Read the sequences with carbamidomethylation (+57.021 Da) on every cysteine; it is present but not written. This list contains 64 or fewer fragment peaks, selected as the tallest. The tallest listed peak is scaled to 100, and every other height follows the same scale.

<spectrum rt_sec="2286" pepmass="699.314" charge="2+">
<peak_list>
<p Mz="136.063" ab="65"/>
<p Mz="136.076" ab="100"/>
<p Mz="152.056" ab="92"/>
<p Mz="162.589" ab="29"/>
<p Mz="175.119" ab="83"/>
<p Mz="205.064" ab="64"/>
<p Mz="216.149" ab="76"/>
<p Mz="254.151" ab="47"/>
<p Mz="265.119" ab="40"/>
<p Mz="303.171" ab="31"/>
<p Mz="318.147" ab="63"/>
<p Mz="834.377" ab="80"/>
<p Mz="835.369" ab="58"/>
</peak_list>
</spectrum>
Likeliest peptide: M[Oxidation]GLVM[Oxidation]PSCSIDR
Chance of being right: 90%
Competing matches: none
Formula: C55H96N16O20S3 | Calculated monoisotopic mass: 1396.6149 Da | Matched intensity: 41% | Bonds covered: 4 of 11 | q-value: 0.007 | Residues whose order the peaks leave open: M1-G2, V4-M5, P6-D11
Labelled peaks: 175.12 is y(1); 834.38 is y(7); 205.06 is b(2); 318.15 is b(3); 254.15 is b(3)-CH4SO

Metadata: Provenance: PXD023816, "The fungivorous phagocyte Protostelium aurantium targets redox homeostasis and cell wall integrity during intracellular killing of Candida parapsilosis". Organisms in this study: Lodderomyces parapsilosis and Planoprotostelium fungivorum. The study examines how the fungivorous amoeba Protostelium aurantium kills the pathogenic yeast Candida parapsilosis. Intracellular vesicles (cytoplasmic granules) of amoebae fed on C. parapsilosis were isolated, acid-extracted and analysed by proteomics to identify fungolytic vesicular proteins. Conditions of this sample: material: amoeba trophozoite cytoplasmic granules; medium: 2 mM phosphate buffer with Candida parapsilosis as food; extract: 2% acetic acid extract of membrane pellet, 10 kDa concentrated. The peptides result from digestion with trypsin. The spectra were recorded on Q Exactive HF.